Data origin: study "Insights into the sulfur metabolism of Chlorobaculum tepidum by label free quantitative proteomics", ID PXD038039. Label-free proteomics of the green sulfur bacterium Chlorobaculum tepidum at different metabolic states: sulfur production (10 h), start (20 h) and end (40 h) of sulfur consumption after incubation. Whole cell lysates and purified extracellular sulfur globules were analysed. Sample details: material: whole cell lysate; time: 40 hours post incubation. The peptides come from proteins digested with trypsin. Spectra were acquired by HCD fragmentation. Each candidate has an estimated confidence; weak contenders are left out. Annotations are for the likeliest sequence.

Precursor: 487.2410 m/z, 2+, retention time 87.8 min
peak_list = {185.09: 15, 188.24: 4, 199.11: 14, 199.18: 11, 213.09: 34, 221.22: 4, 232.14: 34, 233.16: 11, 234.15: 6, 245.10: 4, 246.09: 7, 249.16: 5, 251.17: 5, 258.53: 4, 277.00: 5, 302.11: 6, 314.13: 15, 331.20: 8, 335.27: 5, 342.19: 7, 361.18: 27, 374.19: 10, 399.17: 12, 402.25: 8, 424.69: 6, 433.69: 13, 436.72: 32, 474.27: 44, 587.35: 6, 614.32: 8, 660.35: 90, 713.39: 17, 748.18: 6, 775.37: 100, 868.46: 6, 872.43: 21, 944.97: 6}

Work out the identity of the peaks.
y(2) +GR: 232.14
y(3) +E: 361.18
y(4) +L: 474.27
y(5) +W: 660.35
y(6) +D: 775.37
y(7) +P: 872.43
y(7)++: 436.72
b(2) +TP: 199.11
b(3) +D: 314.13
PD-CO internal: 185.09
PD internal: 213.09
DW internal: 302.11
PDW internal: 399.17

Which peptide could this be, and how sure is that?
TPDWLEGR [0.99]